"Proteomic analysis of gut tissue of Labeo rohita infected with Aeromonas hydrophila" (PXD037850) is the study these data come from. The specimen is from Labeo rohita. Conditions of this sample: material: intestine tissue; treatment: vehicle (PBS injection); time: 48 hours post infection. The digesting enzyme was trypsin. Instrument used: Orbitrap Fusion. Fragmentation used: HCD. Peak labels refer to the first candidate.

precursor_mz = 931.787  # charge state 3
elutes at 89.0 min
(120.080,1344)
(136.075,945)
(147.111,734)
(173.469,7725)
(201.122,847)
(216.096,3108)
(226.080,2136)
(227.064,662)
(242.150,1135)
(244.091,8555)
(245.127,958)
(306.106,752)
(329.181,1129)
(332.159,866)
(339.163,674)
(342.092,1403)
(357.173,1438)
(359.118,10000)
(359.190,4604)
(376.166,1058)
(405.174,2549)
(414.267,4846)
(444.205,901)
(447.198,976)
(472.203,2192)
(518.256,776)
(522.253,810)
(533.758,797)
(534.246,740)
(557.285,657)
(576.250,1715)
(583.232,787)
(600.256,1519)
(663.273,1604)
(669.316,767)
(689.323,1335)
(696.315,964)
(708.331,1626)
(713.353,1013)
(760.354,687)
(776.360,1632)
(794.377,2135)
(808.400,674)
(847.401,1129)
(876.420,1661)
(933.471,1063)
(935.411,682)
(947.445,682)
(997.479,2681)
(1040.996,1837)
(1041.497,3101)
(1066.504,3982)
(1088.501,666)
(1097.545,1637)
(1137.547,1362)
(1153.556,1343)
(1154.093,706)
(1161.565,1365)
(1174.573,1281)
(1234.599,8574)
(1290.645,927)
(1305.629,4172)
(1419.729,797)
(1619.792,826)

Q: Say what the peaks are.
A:
147.111,y1 +K
359.190,y3 +PD
522.253,y4 +Y
669.316,y5 +F
1066.504,y9
533.758,y9++
1137.547,y10 +A
1234.599,y11 +P
1305.629,y12 +A
997.479,y18++
1040.996,y19++ +S
1097.545,y20++ +L
1161.565,y21++ +Q
244.091,b2 +NE
359.118,b3 +D
472.203,b4 +I
600.256,b5 +Q
226.080,b2-H2O
227.064,b2-NH3
342.092,b3-NH3
583.232,b5-NH3
696.315,b6-NH3
216.096,a2
444.205,a4
201.122,int(LS)
242.150,int(IQ)
245.127,int(PF)
329.181,int(QLS)
332.159,int(SPF)
357.173,int(DIQ)
376.166,int(PFM)
689.323,int(PFMAEI)
708.331,int(PGKDFY)
120.080,immonium F
136.075,immonium Y
1041.497,y19++ isotope

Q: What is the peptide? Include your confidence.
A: NEDIQLSPFMAEIAPAPGKDFYPDK (0.99)

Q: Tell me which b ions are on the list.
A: b2, b3, b4 and b5.

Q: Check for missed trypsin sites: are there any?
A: The sequence shows 1: after K19.

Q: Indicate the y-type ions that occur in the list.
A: y1, y3, y4, y5, y9, y10, y11, y12, y18, y19, y20 and y21.